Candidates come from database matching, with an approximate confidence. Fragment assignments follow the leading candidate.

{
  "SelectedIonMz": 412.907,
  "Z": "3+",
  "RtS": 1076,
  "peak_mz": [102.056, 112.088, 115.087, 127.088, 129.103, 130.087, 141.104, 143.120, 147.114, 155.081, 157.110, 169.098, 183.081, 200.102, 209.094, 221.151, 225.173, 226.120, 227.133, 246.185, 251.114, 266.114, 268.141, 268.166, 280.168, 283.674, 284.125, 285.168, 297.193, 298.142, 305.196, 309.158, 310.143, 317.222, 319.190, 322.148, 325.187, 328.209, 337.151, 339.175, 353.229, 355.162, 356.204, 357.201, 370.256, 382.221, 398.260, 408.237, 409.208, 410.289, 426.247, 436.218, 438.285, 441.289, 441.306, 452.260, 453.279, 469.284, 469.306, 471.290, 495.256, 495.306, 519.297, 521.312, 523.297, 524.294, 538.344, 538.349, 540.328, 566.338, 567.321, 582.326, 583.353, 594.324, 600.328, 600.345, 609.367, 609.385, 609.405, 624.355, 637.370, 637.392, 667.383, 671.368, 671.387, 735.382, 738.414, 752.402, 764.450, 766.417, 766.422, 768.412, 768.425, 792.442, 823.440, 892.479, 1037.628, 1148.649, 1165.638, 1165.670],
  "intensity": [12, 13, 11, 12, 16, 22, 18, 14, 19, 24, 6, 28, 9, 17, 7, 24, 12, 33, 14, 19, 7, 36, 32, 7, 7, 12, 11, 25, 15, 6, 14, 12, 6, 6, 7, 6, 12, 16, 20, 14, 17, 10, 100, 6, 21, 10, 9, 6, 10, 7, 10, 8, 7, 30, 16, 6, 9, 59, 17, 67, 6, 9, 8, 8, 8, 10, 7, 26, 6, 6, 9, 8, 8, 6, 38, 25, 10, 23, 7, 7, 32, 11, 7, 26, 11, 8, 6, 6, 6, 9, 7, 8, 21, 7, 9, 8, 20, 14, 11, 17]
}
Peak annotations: y1 at 147.114 | y2 at 246.185 | y3 at 317.222 | y5 at 471.290 | y6 at 600.328 | y7 at 671.368 | y8 at 768.425 | y10 at 1037.628 | y11 at 1165.670 | b2 at 200.102 | b3 at 356.204 | b4 at 469.284 | b5 at 566.338 | b5 2+ at 283.674 | b6 at 637.370 | b6 2+ at 319.190 | b7 at 766.422 | b8 at 823.440 | y1-H2O at 129.103 | y1-NH3 at 130.087 | y6-H2O at 582.326 | y11-NH3 at 1148.649 | b3-NH3 at 339.175 | b4-NH3 at 452.260 | a3 at 328.209 | a5 at 538.344 | a6 at 609.385 | internal GPA at 226.120 | internal EGP-H2O at 266.114 | internal PAV at 268.166 | internal EGP at 284.125 | internal PAE at 298.142 | internal GPAV at 325.187 | internal PAEG at 355.162 | internal RLPA at 438.285 | internal QRLP at 495.306 | imm E at 102.056 | imm R-NH3 at 112.088
Candidate: AQRLPAEGPAVK
Confidence in the match: 99%
Elemental formula: C54H93N17O16
Monoisotopic mass: 1235.6986 Da
Cleavages seen: 11 of 11
Measured neutral mass: 1235.699 Da
Cleavage: one end was not made by the enzyme
Stretches of unproven order: none

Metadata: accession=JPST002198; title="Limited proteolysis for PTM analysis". Protein cleavage by trypsin. Instrument = TripleTOF 5600.